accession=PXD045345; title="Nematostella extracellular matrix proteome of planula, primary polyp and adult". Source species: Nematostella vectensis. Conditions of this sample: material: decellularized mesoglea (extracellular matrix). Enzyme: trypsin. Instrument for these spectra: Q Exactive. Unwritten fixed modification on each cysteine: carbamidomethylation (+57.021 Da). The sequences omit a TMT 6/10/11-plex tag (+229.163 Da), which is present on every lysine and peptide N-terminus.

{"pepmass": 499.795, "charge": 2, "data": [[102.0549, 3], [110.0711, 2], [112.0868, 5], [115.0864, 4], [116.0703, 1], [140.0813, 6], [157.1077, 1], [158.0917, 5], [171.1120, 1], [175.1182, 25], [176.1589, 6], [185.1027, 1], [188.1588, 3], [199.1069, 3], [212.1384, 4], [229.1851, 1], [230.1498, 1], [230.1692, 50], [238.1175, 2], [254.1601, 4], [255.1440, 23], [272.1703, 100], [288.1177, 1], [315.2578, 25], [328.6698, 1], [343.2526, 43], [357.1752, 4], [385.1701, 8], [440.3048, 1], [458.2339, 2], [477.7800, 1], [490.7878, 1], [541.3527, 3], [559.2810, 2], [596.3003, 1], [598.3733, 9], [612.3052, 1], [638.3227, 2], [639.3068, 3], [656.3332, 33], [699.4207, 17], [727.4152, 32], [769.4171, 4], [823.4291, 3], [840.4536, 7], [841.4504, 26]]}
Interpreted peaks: 272.1703 [y2]; 230.1692 [whole tag]; 343.2526 [b1]; 656.3332 [y6]; 727.4152 [b5]; 315.2578 [a1]; 175.1182 [y1]; 255.1440 [y2-17]; 699.4207 [a5]; 598.3733 [b4]; 385.1701 [PTGE internal]; 158.0917 [y1-17]; 112.0868 [Imm-R-17]; 254.1601 [y2-18]; 639.3068 [y6-17]; 541.3527 [b3]; 199.1069 [PT internal]; 102.0549 [Imm-E]; 559.2810 [y5]; 458.2339 [y4]; 638.3227 [y6-18]; 171.1120 [PT-28 internal]; 440.3048 [b2]; 328.6698 [y6^2]; 288.1177 [TGE internal]; 157.1077 [y1-18]; 490.7878 [parent-18^2]
Best candidate: LPTGEPR (confidence 99%)
Modified residues: only the fixed ones
Chemical formula: C41[13C]4H76N11[15N]O13
Calculated monoisotopic mass: 997.5759 Da
Backbone bonds with an ion: 6 of 6
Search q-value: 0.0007
Source protein: Uncharacterized protein (NEMVEDRAFT_v1g78945, A7RES5)
Protein's organism: Nematostella vectensis
Measured neutral mass: 997.575 Da